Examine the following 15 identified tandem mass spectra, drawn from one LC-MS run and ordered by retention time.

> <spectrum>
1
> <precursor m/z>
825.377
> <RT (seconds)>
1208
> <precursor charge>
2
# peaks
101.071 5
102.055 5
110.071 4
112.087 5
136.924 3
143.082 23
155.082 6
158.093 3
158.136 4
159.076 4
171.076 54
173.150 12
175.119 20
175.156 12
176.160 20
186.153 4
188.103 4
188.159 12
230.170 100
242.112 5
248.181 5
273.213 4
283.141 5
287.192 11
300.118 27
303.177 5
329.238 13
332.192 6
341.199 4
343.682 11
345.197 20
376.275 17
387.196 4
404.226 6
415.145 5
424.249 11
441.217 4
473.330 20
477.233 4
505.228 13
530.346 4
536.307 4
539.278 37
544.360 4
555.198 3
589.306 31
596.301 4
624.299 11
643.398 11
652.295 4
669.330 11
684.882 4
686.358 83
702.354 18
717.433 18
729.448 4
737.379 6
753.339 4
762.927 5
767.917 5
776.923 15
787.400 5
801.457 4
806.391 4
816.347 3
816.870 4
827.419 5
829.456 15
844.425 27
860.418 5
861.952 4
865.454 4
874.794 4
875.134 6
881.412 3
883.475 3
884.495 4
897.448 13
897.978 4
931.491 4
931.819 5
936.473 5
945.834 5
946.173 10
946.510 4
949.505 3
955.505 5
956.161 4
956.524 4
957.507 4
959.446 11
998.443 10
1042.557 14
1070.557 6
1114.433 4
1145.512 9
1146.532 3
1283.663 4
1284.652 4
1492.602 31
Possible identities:
  [+229.1629]-DC[+57.0215]FTC[+57.0215]SNC[+57.0215]K[+229.1629] (confidence 90%)
Labelled peaks: intact tag 230.170, b1 345.197, y1 376.275, a2 477.233, b2 505.228, y2 536.307, a3 624.299, b3 652.295, y4 737.379, b4 753.339, prec-NH3(2+) 816.870, y6 998.443, b7 1114.433, y7 1145.512

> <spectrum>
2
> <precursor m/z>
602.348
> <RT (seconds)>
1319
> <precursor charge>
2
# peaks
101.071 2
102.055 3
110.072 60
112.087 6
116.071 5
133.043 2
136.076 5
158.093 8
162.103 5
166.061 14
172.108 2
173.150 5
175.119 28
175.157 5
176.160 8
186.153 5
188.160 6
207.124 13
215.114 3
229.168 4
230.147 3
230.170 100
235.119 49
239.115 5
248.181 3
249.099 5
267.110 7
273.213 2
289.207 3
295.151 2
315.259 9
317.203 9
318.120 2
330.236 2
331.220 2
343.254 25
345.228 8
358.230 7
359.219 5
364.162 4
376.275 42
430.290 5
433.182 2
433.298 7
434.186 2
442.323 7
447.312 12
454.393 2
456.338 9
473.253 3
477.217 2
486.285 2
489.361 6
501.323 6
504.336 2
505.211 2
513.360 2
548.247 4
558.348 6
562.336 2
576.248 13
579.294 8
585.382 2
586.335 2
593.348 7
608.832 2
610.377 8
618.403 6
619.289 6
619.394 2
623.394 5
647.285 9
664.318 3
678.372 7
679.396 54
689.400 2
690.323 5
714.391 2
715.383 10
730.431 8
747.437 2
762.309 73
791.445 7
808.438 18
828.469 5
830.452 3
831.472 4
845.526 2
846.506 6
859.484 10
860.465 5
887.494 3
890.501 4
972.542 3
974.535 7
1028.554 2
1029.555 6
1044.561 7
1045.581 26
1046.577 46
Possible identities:
  [+229.1629]-SLATQELGR (confidence 90%)
Labelled peaks: immonium Q 101.071, immonium E 102.055, immonium R-NH3 112.087, y1-NH3 158.093, y1 175.119, y2-NH3 215.114, intact tag 230.170, a1 289.207, b1 317.203, y3 345.228, b2 430.290, b3 501.323, prec-H2O(2+) 593.348, b5 730.431, b6 859.484, y8 887.494, b7 972.542

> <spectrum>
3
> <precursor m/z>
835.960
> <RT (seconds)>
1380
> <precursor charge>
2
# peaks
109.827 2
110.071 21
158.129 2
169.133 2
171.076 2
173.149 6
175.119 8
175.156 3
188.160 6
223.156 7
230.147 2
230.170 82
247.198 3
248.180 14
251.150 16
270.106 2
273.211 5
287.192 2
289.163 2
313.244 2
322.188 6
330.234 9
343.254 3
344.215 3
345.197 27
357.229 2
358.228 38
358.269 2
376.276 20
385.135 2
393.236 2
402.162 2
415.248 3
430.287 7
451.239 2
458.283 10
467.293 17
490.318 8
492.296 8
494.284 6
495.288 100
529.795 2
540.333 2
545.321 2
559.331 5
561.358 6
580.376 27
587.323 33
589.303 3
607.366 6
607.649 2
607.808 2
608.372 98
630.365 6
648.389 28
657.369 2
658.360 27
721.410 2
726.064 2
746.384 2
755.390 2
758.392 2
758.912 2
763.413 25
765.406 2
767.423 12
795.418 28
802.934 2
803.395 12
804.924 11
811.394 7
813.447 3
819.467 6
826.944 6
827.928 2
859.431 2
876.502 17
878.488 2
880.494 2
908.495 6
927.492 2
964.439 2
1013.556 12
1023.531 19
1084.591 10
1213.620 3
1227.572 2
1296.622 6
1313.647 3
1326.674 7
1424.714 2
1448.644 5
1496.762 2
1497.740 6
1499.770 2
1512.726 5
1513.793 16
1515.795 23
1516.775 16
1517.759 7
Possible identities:
  [+229.1629]-DLEAHIDSANK[+229.1629] (confidence 99%)
Labelled peaks: immonium H 110.071, intact tag 230.170, internal AHI 322.188, b1 345.197, y1 376.276, a2 430.287, b2 458.283, y2 490.318, a3 559.331, y3 561.358, b3 587.323, a4 630.365, y4 648.389, b4 658.360, y5-NH3 746.384, y5 763.413, a5 767.423, b5 795.418, prec-H2O(2+) 826.944, y6 876.502, b6 908.495, y7 1013.556, b7 1023.531, y8 1084.591

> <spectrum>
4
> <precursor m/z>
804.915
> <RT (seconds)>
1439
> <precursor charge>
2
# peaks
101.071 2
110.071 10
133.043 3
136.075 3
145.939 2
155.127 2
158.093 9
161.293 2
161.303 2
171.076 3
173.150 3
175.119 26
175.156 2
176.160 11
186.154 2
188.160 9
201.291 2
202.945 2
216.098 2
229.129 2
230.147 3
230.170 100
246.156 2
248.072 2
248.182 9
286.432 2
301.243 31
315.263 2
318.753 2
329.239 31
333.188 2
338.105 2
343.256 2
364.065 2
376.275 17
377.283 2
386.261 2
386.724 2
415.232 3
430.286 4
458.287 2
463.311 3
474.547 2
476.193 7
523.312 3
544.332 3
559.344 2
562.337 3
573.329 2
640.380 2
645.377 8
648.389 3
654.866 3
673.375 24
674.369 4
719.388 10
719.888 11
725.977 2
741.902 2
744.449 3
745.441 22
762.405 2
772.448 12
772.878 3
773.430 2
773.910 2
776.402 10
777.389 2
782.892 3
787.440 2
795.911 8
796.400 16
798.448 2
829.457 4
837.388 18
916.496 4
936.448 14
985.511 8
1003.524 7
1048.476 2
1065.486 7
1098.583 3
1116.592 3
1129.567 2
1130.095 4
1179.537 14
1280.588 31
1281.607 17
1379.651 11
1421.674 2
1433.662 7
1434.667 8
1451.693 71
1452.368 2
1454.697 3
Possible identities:
  [+229.1629]-VTNEVGSSIC[+57.0215]SAR (confidence 99%)
Labelled peaks: immonium C(cam) 133.043, y1-NH3 158.093, y1 175.119, y2-NH3 229.129, intact tag 230.170, y2 246.156, a1 301.243, b1 329.239, y3 333.188, b2 430.286, y4-NH3 476.193, b3 544.332, a4 645.377, b4 673.375, a5 744.449, b5 772.448, prec-H2O(2+) 795.911, prec-NH3(2+) 796.400, b6 829.457, y8 837.388, b7 916.496, y9 936.448, b8-H2O 985.511, b8 1003.524, y10-NH3 1048.476, y10 1065.486, b9-H2O 1098.583, b9 1116.592, y11 1179.537, y12 1280.588

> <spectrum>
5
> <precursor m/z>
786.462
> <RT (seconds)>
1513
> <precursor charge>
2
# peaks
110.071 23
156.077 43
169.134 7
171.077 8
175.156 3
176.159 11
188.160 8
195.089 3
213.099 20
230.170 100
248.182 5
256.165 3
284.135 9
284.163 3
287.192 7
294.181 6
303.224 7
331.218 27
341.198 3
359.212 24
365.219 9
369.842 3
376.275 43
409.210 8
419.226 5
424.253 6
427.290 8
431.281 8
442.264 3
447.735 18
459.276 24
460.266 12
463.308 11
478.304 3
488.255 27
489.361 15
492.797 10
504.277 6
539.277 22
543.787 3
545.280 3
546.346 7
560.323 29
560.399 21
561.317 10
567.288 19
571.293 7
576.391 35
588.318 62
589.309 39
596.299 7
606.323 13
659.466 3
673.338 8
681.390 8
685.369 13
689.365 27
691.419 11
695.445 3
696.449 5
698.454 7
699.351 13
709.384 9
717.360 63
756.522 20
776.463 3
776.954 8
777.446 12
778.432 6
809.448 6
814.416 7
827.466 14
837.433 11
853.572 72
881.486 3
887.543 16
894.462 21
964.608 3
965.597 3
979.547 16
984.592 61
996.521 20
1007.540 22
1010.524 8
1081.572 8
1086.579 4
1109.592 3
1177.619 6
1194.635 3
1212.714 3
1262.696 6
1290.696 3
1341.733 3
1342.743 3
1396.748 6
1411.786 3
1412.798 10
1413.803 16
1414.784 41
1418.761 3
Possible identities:
  [+229.1629]-TQEPPVDLSK[+229.1629] (confidence 90%)
Labelled peaks: intact tag 230.170, internal PPV 294.181, a1 303.224, b1 331.218, y1 376.275, internal PPVD 409.210, a2 431.281, b2 459.276, y2 463.308, y7(2+) 492.797, a3 560.323, b3-NH3 571.293, y3 576.391, b3 588.318, b4 685.369, y4 691.419, prec-H2O(2+) 777.446, b6 881.486, y6 887.543, y7 984.592, b7 996.521, b8 1109.592
Apparently also in the isolation window: [+229.1629]-EETQPPVALK[+229.1629], charge 2, m/z 785.47; its peaks: b2 488.255, y2 489.361, y3 560.399, y4 659.466, b4 717.360, y5 756.522, b5 814.416, y6 853.572, b8 1081.572

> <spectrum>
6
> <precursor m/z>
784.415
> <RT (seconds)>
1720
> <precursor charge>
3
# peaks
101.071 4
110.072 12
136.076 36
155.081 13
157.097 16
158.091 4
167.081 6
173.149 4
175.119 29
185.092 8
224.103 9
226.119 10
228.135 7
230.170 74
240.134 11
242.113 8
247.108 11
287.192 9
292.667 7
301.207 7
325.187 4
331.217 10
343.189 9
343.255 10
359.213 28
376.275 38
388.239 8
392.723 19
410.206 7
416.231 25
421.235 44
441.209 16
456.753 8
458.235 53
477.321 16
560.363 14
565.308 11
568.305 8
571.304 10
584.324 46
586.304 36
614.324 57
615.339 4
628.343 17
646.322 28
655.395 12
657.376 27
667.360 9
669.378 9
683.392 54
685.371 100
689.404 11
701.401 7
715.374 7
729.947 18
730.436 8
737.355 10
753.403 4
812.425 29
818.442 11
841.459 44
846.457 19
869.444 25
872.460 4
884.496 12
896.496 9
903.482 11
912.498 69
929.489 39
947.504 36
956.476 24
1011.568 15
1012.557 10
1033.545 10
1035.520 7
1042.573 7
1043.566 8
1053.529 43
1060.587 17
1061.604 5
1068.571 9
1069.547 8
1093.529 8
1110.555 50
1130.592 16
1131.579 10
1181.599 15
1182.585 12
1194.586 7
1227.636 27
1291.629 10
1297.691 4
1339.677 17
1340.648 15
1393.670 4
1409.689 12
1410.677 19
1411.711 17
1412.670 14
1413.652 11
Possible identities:
  [+229.1629]-EPQVYTLPPSQEEM[+15.9949]TK[+229.1629] (confidence 99%)
Labelled peaks: immonium Q 101.071, immonium Y 136.076, intact tag 230.170, internal PQV 325.187, a1 331.217, b1 359.213, y1 376.275, internal PPSQ 410.206, y2 477.321, y3-CH4SO 560.363, b3 584.324, y9-CH4SO(2+) 614.324, y9(2+) 646.322, a4 655.395, b4 683.392, y4-CH4SO 689.404, y4 753.403, y5-CH4SO 818.442, b5 846.457, b6-H2O 929.489, b6 947.504, b7-H2O 1042.573, b7-NH3 1043.566, b7 1060.587, y8-CH4SO 1130.592, y8 1194.586, y9-CH4SO 1227.636, y9 1291.629

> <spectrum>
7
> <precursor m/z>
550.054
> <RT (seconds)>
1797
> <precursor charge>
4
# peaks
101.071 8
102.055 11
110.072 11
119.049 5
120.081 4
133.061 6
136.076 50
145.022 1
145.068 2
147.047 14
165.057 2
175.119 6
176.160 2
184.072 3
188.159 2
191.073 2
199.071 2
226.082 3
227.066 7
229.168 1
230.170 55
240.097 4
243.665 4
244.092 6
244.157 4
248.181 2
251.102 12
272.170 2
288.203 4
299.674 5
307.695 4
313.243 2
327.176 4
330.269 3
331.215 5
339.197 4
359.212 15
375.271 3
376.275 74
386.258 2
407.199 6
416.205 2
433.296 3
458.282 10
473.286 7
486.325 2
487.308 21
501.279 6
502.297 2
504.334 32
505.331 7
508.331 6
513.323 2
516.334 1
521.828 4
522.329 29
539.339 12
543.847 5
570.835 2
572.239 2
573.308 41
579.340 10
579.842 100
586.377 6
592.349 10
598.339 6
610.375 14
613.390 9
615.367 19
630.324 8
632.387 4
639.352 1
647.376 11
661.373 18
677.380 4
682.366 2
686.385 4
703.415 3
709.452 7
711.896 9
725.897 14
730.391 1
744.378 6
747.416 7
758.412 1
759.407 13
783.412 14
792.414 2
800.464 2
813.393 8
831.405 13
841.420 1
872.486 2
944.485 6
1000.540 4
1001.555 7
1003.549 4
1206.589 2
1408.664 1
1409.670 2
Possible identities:
  [+229.1629]-EVDLK[+229.1629]DYEDQQK[+229.1629] (confidence 99%)
Labelled peaks: immonium Q 101.071, immonium E 102.055, immonium Y 136.076, intact tag 230.170, internal DQ 244.092, y2-NH3(2+) 244.157, a1 331.215, b1 359.212, y1 376.275, b2 458.282, y2-H2O 486.325, y2-NH3 487.308, y2 504.334, b5-H2O(2+) 513.323, b5(2+) 522.329, b6-H2O(2+) 570.835, b3 573.308, b6(2+) 579.842, internal DLK[+229.1629] 586.377, y3-NH3 615.367, y3 632.387, b7(2+) 661.373, b4 686.385, b8(2+) 725.897, y4-NH3 730.391, y4 747.416, b9(2+) 783.412

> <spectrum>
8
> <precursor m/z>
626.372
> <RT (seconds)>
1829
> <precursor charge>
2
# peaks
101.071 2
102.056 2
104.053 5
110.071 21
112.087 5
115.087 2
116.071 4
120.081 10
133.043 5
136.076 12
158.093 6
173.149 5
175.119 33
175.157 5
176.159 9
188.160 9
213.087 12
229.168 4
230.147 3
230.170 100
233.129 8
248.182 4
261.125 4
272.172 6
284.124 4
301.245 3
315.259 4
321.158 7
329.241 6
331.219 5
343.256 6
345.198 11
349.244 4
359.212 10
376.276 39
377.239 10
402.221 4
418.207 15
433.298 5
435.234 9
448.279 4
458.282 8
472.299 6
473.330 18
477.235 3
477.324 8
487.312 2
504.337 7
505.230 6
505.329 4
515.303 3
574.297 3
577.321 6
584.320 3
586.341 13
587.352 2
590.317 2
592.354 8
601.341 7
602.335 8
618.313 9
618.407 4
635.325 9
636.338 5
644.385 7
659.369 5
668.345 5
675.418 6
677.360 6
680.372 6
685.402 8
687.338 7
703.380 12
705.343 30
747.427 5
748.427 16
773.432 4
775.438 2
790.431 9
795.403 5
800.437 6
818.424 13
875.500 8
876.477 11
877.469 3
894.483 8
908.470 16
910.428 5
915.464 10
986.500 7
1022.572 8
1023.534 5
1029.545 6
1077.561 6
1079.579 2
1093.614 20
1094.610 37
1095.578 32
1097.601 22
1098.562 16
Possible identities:
  [+229.1629]-FAEGLEK[+229.1629] (confidence 90%)
Labelled peaks: immonium E 102.056, immonium F 120.081, intact tag 230.170, a1 349.244, y1 376.276, b1 377.239, b2 448.279, y2-H2O 487.312, b3 577.321, y3 618.407, y4 675.418, b5 747.427, y6 875.500, b6 876.477
Apparently also in the isolation window: [+229.1629]-DC[+57.0215]LSIPYR, charge 2, m/z 626.83; its peaks: y1 175.119, y3 435.234, b2 505.230, b3 618.313, b4 705.343, y7 908.470

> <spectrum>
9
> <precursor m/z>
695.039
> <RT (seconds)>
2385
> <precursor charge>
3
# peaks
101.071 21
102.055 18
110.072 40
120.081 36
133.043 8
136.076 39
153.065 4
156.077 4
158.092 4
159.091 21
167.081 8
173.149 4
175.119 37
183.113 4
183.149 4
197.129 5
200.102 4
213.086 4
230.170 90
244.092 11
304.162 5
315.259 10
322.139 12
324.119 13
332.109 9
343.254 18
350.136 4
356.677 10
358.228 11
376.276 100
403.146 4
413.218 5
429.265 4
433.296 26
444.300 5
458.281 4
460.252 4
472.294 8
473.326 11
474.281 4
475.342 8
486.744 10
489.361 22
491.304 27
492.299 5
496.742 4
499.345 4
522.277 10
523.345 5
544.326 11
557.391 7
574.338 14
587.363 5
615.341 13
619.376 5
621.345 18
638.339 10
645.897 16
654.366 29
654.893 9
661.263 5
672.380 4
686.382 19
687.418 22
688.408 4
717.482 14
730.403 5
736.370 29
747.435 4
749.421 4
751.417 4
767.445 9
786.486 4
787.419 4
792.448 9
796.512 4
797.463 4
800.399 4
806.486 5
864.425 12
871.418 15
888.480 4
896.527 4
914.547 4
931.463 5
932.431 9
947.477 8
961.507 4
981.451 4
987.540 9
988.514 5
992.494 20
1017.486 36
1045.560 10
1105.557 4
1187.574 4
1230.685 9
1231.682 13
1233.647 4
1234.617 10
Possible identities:
  [+229.1629]-YEVDQQIQVLM[+15.9949]DK[+229.1629] (confidence 90%)
Labelled peaks: immonium Q 101.071, immonium E 102.055, immonium Y 136.076, intact tag 230.170, y1 376.276, y2-NH3 474.281, y2 491.304, b2 522.277, y3-CH4SO 574.338, b3 621.345, y3 638.339, b4 736.370, y4 751.417, b5 864.425, y6-CH4SO 914.547, b6 992.494, b7 1105.557, b8 1233.647

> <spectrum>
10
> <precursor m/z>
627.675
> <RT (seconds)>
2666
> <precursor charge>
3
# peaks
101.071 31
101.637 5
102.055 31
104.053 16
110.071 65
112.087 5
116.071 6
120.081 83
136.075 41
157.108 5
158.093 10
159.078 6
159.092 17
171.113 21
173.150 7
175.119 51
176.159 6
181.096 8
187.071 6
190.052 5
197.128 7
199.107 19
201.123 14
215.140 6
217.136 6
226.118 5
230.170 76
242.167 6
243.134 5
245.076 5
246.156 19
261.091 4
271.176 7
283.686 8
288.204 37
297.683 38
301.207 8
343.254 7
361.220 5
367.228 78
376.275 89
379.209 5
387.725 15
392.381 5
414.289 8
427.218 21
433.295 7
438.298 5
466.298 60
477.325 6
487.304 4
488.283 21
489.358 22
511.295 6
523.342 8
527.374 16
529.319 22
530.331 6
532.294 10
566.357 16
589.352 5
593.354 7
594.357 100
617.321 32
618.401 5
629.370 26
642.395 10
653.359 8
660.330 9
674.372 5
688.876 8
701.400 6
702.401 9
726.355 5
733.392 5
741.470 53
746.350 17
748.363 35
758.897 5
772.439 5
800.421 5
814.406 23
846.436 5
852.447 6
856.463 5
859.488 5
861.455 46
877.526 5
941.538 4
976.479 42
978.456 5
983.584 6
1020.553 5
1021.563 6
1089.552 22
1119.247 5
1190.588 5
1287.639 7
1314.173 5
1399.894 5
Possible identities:
  [+229.1629]-HVQPTLDLMEAELR (confidence 99%)
Labelled peaks: immonium Q 101.071, immonium E 102.055, immonium M 104.053, immonium H 110.071, immonium R-NH3 112.087, y1-H2O 157.108, y1-NH3 158.093, internal PT-CO 171.113, y1 175.119, internal PT-H2O 181.096, internal TL-H2O 197.128, internal PT 199.107, internal TL 215.140, internal QP 226.118, intact tag 230.170, internal EL 243.134, internal ME 261.091, y2-NH3 271.176, y2 288.204, b3(2+) 297.683, b1 367.228, b5-H2O(2+) 387.725, internal PTLD 427.218, a2 438.298, b2 466.298, y4 488.283, a3 566.357, b3 594.357, y5 617.321, b4-NH3 674.372, y6 748.363, y7 861.455, y8 976.479, b7 1020.553, b7 isotope 1021.563, y9 1089.552, y10 1190.588, y11 1287.639

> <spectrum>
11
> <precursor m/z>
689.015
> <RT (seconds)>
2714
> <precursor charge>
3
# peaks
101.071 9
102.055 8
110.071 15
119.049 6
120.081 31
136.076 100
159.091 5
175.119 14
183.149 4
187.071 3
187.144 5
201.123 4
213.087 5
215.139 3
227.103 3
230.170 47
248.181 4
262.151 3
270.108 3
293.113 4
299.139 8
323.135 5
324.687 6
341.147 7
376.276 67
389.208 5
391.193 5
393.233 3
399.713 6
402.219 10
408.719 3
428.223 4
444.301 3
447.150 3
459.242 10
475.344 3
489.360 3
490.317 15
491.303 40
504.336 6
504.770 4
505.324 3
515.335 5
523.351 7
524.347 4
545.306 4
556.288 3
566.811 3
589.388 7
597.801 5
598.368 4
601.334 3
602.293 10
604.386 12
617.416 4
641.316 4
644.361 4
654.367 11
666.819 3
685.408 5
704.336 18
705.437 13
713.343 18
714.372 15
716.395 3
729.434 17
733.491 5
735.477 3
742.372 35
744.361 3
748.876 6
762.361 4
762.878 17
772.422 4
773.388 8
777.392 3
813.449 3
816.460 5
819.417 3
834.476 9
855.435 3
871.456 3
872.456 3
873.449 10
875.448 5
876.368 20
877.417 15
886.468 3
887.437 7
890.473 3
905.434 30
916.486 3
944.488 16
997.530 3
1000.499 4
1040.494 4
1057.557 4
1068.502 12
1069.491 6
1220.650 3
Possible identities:
  [+229.1629]-GDGPWYYYETIDK[+229.1629] (confidence 99%)
Labelled peaks: immonium E 102.055, immonium Y 136.076, immonium W 159.091, intact tag 230.170, internal DGP 270.108, y1 376.276, b2 402.219, b3 459.242, y2 491.303, b4 556.288, y3 604.386, y4 705.437, a5 714.372, b5 742.372, y5-H2O 816.460, y5 834.476, b6 905.434, y6 997.530, b7 1068.502

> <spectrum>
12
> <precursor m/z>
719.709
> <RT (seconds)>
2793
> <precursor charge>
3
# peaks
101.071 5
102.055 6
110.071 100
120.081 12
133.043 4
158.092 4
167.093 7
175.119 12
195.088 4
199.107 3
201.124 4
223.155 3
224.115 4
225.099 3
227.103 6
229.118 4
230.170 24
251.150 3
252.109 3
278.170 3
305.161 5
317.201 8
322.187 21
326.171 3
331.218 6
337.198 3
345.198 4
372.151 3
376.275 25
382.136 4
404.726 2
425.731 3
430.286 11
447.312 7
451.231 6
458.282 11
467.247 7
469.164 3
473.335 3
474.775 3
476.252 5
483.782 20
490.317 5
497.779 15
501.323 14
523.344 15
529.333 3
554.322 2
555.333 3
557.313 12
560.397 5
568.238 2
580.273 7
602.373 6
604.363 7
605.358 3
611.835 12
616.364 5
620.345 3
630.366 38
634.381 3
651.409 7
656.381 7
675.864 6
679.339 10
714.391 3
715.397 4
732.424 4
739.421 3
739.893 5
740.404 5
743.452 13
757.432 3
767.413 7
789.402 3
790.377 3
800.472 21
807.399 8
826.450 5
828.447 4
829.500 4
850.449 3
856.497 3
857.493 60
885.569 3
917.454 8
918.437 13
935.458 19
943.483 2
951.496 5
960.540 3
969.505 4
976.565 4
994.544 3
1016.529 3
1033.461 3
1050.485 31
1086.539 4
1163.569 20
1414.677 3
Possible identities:
  [+229.1629]-SLAELGGHLDQQVEEFR (confidence 99%)
Labelled peaks: immonium Q 101.071, immonium E 102.055, immonium H 110.071, immonium F 120.081, y1-NH3 158.092, internal GH-CO 167.093, y1 175.119, internal GH 195.088, internal LD-CO 201.124, internal HL-CO 223.155, internal LD 229.118, intact tag 230.170, internal HL 251.150, internal GGH 252.109, y2-NH3 305.161, b1 317.201, y2 322.187, internal DQQ 372.151, b2 430.286, y3 451.231, b8(2+) 497.779, b3 501.323, b9(2+) 554.322, y4 580.273, a4 602.373, b10(2+) 611.835, b4 630.366, b11(2+) 675.864, y5 679.339, b12(2+) 739.893, b5 743.452, y6-NH3 790.377, b6 800.472, y6 807.399, a7 829.500, b7 857.493, y7-H2O 917.454, y7-NH3 918.437, y7 935.458, b8 994.544, y8-NH3 1033.461, y8 1050.485, y9 1163.569, y12 1414.677

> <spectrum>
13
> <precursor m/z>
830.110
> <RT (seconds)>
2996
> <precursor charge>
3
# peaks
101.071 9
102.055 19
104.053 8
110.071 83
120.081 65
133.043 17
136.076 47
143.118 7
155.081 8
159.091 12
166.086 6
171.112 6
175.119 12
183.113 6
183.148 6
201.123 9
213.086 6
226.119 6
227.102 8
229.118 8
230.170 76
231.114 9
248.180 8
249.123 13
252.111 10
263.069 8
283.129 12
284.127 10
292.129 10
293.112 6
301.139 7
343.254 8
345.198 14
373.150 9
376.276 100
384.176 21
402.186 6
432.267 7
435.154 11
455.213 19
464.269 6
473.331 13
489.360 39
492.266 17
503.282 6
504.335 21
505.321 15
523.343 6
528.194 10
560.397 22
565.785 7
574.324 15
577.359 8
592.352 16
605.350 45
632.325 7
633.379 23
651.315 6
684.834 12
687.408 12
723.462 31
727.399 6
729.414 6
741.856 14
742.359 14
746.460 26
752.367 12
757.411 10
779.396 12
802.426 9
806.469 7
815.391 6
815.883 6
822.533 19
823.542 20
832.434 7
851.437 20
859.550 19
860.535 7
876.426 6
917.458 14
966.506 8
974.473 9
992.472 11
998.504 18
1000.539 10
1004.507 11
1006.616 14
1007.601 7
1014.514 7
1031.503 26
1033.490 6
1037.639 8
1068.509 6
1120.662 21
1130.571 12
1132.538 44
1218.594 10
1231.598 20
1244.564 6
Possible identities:
  [+229.1629]-DFLPEGEDVHNFLLEQK[+229.1629] (confidence 99%)
Labelled peaks: immonium Q 101.071, immonium E 102.055, immonium H 110.071, immonium F 120.081, intact tag 230.170, internal PEG 284.127, b1 345.198, y1 376.276, a2 464.269, b2 492.266, y2 504.335, internal PEGED 528.194, a3 577.359, b3 605.350, y3 633.379, b10(2+) 684.834, y10-H2O(2+) 727.399, b11(2+) 741.856, b11(2+) isotope 742.359, y4 746.460, b12(2+) 815.391, y5 859.550, y6 1006.616, y7 1120.662, b8 1132.538, b9 1231.598

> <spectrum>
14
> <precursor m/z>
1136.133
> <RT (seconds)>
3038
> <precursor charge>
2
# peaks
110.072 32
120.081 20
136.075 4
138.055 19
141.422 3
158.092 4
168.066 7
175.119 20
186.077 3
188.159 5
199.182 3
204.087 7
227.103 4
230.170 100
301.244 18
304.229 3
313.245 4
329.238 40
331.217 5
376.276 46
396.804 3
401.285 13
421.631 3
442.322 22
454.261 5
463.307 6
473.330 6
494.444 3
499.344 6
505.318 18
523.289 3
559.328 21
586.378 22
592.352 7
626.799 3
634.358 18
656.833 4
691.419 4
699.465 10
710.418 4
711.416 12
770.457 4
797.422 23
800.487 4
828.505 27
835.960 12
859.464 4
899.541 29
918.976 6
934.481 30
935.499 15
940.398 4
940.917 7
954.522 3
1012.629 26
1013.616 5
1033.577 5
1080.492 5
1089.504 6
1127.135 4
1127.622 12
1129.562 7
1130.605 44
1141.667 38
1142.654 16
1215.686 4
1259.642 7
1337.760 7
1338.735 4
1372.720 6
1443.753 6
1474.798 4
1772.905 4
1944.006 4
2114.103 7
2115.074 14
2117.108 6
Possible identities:
  [+229.1629]-VLGSLEALEPVHYEEK[+229.1629] (confidence 99%)
Labelled peaks: immonium H 110.072, immonium Y 136.075, internal EP 227.103, intact tag 230.170, a1 301.244, b1 329.238, y1 376.276, b2 442.322, b3 499.344, y2 505.318, b4 586.378, y3 634.358, b5 699.465, y4 797.422, b6 828.505, b7 899.541, y5 934.481, b8 1012.629, prec-H2O(2+) 1127.135, prec-NH3(2+) 1127.622, y7 1130.605, b9 1141.667, y8 1259.642, y9 1372.720, y10 1443.753, y13 1772.905

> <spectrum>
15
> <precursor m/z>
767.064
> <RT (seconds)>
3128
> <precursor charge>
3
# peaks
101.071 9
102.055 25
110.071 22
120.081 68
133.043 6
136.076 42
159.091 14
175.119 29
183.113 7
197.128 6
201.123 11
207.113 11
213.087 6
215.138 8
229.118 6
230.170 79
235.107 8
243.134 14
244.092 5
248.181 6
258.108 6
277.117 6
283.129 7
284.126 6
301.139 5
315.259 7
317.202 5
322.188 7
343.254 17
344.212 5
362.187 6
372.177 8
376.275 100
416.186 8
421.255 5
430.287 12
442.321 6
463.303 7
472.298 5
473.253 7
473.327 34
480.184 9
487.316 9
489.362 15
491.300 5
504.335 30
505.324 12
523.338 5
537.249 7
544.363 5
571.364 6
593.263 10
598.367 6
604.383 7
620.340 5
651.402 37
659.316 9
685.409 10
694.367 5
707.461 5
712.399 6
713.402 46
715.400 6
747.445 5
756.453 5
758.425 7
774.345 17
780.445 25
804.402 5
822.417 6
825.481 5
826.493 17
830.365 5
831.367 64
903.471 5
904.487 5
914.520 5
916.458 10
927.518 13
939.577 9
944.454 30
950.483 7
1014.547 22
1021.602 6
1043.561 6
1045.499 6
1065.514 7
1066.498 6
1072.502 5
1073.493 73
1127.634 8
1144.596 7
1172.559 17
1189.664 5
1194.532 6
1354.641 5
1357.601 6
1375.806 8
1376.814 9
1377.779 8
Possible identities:
  [+229.1629]-NEGEDGLEVLSFEFQK[+229.1629] (confidence 99%)
Labelled peaks: immonium Q 101.071, immonium E 102.055, immonium F 120.081, intact tag 230.170, b1 344.212, y1 376.275, b2 473.253, y2 504.335, y3 651.402, b4 659.316, b5 774.345, y4 780.445, b6 831.367, a7 916.458, y5 927.518, b7 944.454, y6 1014.547, a8 1045.499, b8 1073.493, y7 1127.634, b9 1172.559

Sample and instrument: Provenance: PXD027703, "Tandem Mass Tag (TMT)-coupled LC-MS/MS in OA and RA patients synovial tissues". This one is from Homo sapiens. Synovial tissue lysed in SDT buffer (SDS, Tris, DTT), trypsin digestion, TMT labelling, high pH reversed-phase fractionation into fractions, LC-MS/MS on Q Exactive. Sample details: run type: fraction series; material: synovial tissue; mixed groups: rheumatoid arthritis pools and osteoarthritis pools; extract: high pH reversed-phase peptide fraction. Digestion enzyme: trypsin. The instrument in this experiment was Q Exactive; ions were fragmented by HCD.